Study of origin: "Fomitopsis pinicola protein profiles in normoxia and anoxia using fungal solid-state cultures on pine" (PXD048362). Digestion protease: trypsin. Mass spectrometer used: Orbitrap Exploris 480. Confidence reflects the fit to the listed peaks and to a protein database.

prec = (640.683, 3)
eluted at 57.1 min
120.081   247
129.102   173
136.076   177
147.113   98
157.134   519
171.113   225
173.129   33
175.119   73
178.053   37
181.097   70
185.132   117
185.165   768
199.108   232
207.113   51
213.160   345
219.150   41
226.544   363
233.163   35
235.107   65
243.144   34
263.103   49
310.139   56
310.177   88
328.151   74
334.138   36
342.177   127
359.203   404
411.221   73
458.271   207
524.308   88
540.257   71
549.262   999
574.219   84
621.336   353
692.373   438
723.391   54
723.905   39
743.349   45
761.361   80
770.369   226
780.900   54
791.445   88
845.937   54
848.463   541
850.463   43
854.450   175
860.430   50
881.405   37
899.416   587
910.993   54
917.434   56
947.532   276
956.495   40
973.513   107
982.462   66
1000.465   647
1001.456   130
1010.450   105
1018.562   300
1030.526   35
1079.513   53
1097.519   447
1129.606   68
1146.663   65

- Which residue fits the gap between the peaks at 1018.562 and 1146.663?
  Measured gap 128.101 versus residue mass 128.095: a match to lysine (K).

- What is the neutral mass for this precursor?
  Neutral mass = 3 × (m/z − 1.00728) = 1919.027 Da.

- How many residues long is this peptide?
  Peptide length = 18 residues.

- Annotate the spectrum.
  a2 at 185.165 | y8 at 848.463 | y6 at 692.373 | y3 at 359.203 | y5 at 621.336 | b2 at 213.160 | y10 at 1018.562 | y9 at 947.532 | imm(F) at 120.081 | internal AV at 171.113 | y4 at 458.271 | imm(Y) at 136.076 | y16^2 at 854.450 | y3-NH3 at 342.177 | b9 at 973.513 | y7 at 791.445 | y1 at 175.119 | b11 at 1129.606 | y11 at 1146.663 | internal AY at 235.107 | y14^2 at 723.391 | y17^2 at 910.993 | y16-NH3^2 at 845.937 | y15^2 at 780.900 | internal AY-CO at 207.113 | internal FD at 263.103 | b9-NH3 at 956.495 | internal FDA at 334.138 | internal NK at 243.144

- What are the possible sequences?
  #1 VLFDANNKAVGVAYVPSR (very high)
Likely interfering peptide: AIPTEMDLTYK, 2+, precursor 641.32. Ions: y1 at 147.113 | y2 at 310.177 | y3 at 411.221 | y4 at 524.308 | y7 at 899.416 | y8 at 1000.465 | y9 at 1097.519